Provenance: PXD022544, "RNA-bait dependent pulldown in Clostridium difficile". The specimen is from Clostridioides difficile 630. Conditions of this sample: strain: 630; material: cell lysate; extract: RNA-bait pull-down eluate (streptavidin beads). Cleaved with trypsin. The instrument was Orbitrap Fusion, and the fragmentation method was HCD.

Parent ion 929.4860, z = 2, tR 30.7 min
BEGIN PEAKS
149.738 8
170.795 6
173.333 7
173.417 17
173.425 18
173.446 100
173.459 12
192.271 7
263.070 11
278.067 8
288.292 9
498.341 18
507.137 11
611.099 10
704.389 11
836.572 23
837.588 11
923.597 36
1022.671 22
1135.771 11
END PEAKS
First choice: DM[Oxidation]DESELVSPLKPIIR, very likely, 90%
Mods: oxidation on M2 | Precursor mass error: +1.1 ppm | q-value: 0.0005 | Taxon: Clostridioides difficile | Measured neutral mass: 1856.957 Da | Residues whose order the peaks leave open: D1-M2, D3-E4, S5-E6, P10-K12, P13-R16
Ions assigned:
| m/z | ion |
|---|---|
| 498.34 | y4 |
| 836.57 | y7 |
| 923.60 | y8 |
| 1022.67 | y9 |
| 1135.77 | y10 |
| 263.07 | b2 |
| 507.14 | b4 |